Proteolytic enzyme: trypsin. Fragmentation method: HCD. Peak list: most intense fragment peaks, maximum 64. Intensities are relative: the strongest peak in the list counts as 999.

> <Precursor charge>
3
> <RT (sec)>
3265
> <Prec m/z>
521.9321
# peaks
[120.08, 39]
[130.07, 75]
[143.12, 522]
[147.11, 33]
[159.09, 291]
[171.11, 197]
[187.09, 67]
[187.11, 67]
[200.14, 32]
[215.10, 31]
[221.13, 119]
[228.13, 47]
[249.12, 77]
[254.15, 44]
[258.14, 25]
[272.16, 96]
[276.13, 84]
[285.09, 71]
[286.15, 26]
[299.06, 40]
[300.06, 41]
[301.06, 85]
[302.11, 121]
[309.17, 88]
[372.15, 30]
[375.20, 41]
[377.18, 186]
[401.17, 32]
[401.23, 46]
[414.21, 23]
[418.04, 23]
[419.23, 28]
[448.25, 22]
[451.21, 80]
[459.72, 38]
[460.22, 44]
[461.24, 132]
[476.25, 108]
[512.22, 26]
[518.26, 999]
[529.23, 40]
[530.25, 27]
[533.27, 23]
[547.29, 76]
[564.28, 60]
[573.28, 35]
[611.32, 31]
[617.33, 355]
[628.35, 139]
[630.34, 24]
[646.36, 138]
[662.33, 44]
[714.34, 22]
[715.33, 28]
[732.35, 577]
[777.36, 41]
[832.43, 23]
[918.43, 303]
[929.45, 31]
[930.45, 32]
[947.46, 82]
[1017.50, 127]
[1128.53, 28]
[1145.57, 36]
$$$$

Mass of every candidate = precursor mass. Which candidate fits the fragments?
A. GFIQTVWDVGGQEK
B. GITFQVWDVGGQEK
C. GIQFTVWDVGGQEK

Answer: B, GITFQVWDVGGQEK. Matched b and y ions per candidate: 13 for A, 17 for B and 14 for C.

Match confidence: 0.99
Fragment matches: 518.26: y5; 732.35: y7; 143.12: a2; 617.33: y6; 918.43: y8; 159.09: Imm-W; 171.11: b2; 377.18: TFQ internal; 628.35: b6-H2O; 646.36: b6; 461.24: y4; 1017.50: y9; 302.11: WD internal; 221.13: TF-CO internal; 476.25: TFQV internal; 272.16: b3; 309.17: y6^2; 276.13: FQ internal; 947.46: b8; 451.21: y8-NH3^2; 249.12: TF internal; 547.29: b5; 187.11: DV-CO internal; 564.28: y10-H2O^2; 228.13: QV internal; 460.22: y8^2 M+1; 254.15: b3-H2O; 375.20: FQV internal; 120.08: Imm-F; 459.72: y8^2; 573.28: y10^2; 147.11: y1; 930.45: b8-H2O M+1; 200.14: QV-CO internal; 929.45: b8-H2O; 215.10: DV internal; 372.15: GGQE internal; 419.23: b4; 715.33: y7-NH3; 1128.53: y10-NH3; 286.15: VW internal; 258.14: y2-H2O; 414.21: QVW internal; 832.43: b7; 714.34: y7-H2O